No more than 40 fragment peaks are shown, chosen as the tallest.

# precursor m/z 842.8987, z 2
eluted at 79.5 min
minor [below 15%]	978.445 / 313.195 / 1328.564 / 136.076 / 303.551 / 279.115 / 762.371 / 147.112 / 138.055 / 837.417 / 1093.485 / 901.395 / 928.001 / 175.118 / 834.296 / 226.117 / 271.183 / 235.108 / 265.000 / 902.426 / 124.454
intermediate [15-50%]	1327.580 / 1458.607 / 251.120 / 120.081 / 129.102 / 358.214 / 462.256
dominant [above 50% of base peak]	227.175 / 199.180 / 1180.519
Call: ILMFSDSENWDLSK 99%
Elemental formula: C75H113N17O25S; Precursor error: +0.8 ppm; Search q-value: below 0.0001; From protein: Unconventional myosin-VIIb (MYO7B, A0AAA9T0J5); Taxon: Bos taurus; Residues the ladder does not order: S7-E8, N9-W10, D11-S13
Peak labels:
120.08 → imm(F)
129.10 → y(1)-H2O
147.11 → y(1)
199.18 → a(2)
227.18 → b(2)
235.11 → FS internal
251.12 → MF-CO internal
279.12 → MF internal
358.21 → b(3)
462.26 → y(4)
762.37 → y(6)
978.45 → y(8)
1093.49 → y(9)
1180.52 → y(10)
1327.58 → y(11)
1458.61 → y(12)

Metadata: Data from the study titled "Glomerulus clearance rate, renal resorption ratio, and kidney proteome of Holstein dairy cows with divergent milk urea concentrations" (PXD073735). The sample was sourced from Bos taurus. Sample conditions: strain: German Holstein; material: kidney cortex and medulla; medium: total mixed ration, 15% crude protein. Proteins were proteolysed with trypsin. The mass spectrometer was Q Exactive HF.